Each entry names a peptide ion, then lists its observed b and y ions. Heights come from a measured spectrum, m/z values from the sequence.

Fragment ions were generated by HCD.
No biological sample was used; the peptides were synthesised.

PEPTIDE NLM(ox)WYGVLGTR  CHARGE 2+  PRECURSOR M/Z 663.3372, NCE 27
175.12/9% y1 | 228.13/35% b2 | 333.19/21% y3 | 375.17/44% b3 | 446.27/22% y4 | 545.34/8% y5 | 549.77/24% y9^2+ | 561.25/9% b4
602.36/68% y6 | 606.32/3% y10^2+ | 765.43/79% y7 | 951.50/100% y8 | 1098.54/62% y9

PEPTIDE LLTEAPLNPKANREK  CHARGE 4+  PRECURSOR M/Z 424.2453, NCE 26
147.11/3% y1 | 227.18/30% b2 | 276.16/1% y2 | 281.50/3% y7^3+ | 309.17/1% y5^2+ | 319.51/1% y8^3+ | 328.22/3% b3 | 357.21/1% y9^3+
373.22/3% y6^2+ | 389.56/41% y10^3+ | 413.24/13% y11^3+ | 421.75/25% y7^2+ | 432.26/1% y3 | 456.25/1% y12^3+ | 457.27/1% b4 | 478.77/19% y8^2+
489.94/11% y13^3+ | 516.62/1% b14^3+ | 527.63/1% y14^3+ | 528.30/2% b5 | 535.31/11% y9^2+ | 546.30/2% y4 | 574.84/1% b11^2+ | 583.84/74% y10^2+
617.34/5% y5 | 619.35/100% y11^2+ | 625.36/1% b6 | 683.88/21% y12^2+ | 734.40/5% y13^2+ | 745.43/1% y6 | 842.48/7% y7 | 956.53/2% y8
1069.61/1% y9

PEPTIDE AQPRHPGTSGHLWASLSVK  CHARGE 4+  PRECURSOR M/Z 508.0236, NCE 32
147.11/32% y1 | 200.10/34% b2 | 246.18/10% y2 | 295.66/6% b5^2+ | 333.21/16% y3 | 372.70/2% b7^2+ | 376.19/12% b11^3+ | 413.88/3% b12^3+
446.30/8% y4 | 452.27/3% y8^2+ | 453.26/22% b4 | 466.74/1% b9^2+ | 475.91/4% b13^3+ | 480.59/27% y14^3+ | 495.25/17% b10^2+ | 499.59/8% b14^3+
528.60/3% b15^3+ | 533.33/26% y5 | 549.31/3% y10^2+ | 563.78/56% b11^2+ | 590.32/67% b5 | 592.82/3% y11^2+ | 604.37/73% y6 | 610.66/100% y17^3+
620.32/20% b12^2+ | 628.33/1% b18^3+ | 643.35/7% y12^2+ | 653.35/2% y18^3+ | 671.86/18% y13^2+ | 713.36/4% b13^2+ | 720.39/10% y14^2+ | 748.88/7% b14^2+
788.92/2% y15^2+ | 790.45/88% y7 | 848.94/2% b16^2+ | 892.45/2% b17^2+ | 903.53/21% y8 | 989.49/13% b10 | 1126.55/1% b11

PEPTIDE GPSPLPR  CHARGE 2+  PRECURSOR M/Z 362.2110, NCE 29
155.08/39% b2 | 175.12/6% y1 | 241.66/26% y4^2+ | 242.11/13% b3 | 272.17/37% y2 | 285.17/1% y5^2+ | 333.70/2% y6^2+ | 339.17/1% b4
385.26/15% y3 | 482.31/100% y4 | 549.30/1% b6 | 569.34/63% y5 | 666.39/1% y6

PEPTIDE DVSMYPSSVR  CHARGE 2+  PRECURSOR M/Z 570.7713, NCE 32
175.12/6% y1 | 215.10/24% b2 | 302.13/31% b3 | 354.69/8% y6^2+ | 433.18/4% b4 | 448.25/7% y4 | 545.30/100% y5 | 708.37/49% y6
839.41/16% y7 | 926.44/39% y8